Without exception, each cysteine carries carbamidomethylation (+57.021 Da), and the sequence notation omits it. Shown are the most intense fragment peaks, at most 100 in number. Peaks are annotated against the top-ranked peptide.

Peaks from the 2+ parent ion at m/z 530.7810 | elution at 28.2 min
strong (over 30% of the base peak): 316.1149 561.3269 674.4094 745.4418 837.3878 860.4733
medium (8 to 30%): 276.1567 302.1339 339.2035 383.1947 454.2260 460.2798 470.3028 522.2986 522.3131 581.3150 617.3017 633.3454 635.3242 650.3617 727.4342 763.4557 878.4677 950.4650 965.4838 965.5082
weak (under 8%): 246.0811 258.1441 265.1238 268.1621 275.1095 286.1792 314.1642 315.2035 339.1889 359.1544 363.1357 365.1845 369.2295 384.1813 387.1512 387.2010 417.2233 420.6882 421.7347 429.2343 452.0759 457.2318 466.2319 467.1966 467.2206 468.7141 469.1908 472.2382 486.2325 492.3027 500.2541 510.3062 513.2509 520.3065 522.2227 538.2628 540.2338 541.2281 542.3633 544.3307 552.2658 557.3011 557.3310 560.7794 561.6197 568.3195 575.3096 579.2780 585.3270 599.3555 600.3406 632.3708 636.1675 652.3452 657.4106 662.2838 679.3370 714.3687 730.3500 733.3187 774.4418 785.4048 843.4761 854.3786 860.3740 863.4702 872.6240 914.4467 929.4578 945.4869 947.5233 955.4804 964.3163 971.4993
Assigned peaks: 860.4733 y8; 561.3269 y5; 674.4094 y6; 316.1149 b3; 745.4418 y7; 460.2798 y4; 276.1567 y2; 727.4342 y7-H2O; 421.7347 y8-H2O++; 359.1544 a4; 258.1441 y2-H2O; 971.4993 y9-H2O; 914.4467 b9; 286.1792 internal ALT; 387.1512 b4; 785.4048 b8
Assignment: AEDALTALEK (99%)
Mods: none
Elemental formula: C45H77N11O18
Precursor error: +2.5 ppm
Backbone bonds with an ion: 7 of 9
From protein: Uncharacterized protein (BruAb1_1836, Q57B34)
Residues: 275-284
Organism: Brucella abortus
Precursor neutral mass: 1059.547 Da
Stretches of unproven order: A1-E2, A7-L8

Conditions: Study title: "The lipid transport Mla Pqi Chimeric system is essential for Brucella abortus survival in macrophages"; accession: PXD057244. Taxonomy: Brucella abortus. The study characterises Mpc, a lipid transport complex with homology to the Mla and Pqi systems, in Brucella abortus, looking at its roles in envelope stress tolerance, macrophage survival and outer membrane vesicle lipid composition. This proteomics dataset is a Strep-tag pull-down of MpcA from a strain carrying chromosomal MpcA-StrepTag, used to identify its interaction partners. Conditions of this sample: material: cell lysate; extract: Strep-tag affinity pull-down of MpcA (MagStrep XT beads). Digest: trypsin. Spectra were acquired on timsTOF Pro.